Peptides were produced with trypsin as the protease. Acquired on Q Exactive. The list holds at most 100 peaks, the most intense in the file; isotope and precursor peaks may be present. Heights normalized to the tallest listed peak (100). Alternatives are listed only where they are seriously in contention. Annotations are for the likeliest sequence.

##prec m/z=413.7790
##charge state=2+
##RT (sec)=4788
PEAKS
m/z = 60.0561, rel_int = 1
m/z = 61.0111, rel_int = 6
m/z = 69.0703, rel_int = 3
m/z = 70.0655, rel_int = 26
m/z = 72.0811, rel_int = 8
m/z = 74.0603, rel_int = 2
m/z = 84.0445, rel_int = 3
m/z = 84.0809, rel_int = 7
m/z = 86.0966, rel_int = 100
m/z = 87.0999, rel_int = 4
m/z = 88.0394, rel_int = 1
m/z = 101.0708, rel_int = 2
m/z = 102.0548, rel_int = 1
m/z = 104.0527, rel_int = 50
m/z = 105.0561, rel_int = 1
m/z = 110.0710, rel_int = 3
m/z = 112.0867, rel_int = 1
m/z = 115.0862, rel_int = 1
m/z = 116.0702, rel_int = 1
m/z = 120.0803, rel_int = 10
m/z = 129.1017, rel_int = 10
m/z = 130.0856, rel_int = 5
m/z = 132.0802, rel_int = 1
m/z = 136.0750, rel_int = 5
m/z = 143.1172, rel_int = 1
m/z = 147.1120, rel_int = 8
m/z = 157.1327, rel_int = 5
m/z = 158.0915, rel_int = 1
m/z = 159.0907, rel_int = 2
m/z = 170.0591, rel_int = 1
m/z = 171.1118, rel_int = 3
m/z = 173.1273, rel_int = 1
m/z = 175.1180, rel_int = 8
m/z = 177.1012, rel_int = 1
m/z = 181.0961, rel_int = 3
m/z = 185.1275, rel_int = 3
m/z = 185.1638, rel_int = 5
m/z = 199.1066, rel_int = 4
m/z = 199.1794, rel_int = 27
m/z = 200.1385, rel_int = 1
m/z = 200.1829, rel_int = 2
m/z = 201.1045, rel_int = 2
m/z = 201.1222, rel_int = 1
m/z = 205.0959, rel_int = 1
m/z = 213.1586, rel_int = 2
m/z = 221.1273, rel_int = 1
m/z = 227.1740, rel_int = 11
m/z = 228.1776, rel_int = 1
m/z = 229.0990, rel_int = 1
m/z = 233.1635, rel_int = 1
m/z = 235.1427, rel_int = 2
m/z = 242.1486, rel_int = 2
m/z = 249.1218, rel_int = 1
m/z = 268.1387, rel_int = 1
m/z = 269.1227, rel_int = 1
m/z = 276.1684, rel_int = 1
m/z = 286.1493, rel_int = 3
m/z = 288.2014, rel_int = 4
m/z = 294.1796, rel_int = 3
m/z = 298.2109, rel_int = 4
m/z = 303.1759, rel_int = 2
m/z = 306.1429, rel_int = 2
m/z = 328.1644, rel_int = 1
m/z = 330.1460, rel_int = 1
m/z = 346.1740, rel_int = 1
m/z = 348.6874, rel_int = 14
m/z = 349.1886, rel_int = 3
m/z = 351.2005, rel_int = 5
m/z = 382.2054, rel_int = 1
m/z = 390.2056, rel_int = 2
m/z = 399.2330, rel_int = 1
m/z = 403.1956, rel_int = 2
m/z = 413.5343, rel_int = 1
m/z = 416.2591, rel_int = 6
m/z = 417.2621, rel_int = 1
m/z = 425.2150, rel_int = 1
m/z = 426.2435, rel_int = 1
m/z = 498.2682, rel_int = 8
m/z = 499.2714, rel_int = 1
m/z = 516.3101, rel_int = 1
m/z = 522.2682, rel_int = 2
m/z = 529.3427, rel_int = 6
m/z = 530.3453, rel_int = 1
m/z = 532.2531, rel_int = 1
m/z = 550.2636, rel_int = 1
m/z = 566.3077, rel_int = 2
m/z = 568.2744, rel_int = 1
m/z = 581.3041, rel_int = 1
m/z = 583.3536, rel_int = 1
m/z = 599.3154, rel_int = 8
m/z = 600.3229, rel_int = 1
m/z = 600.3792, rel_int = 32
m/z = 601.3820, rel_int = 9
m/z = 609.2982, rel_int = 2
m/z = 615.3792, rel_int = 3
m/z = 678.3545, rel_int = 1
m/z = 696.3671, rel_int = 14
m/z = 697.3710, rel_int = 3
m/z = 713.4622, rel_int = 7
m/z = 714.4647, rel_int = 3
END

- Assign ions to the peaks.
  175.1180 (y1) | 303.1759 (y2) | 416.2591 (y3) | 529.3427 (y4) | 600.3792 (y5) | 713.4622 (y6) | 227.1740 (b2) | 298.2109 (b3) | 158.0915 (y1-NH3) | 286.1493 (y2-NH3) | 399.2330 (y3-NH3) | 583.3536 (y5-NH3) | 199.1794 (a2) | 157.1327 (internal LA-CO) | 185.1275 (internal LA) | 242.1486 (internal LQ) | 84.0445 (immonium Q-NH3) | 86.0966 (immonium L/I) | 101.0708 (immonium Q) | 112.0867 (immonium R-NH3) | 87.0999 (immonium L/I iso1) | 200.1829 (a2 iso1) | 228.1776 (b2 iso1) | 417.2621 (y3 iso1) | 530.3453 (y4 iso1) | 601.3820 (y5 iso1) | 714.4647 (y6 iso1)

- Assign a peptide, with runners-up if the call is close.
  - ILALLQR - very high

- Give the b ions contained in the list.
  b2 and b3.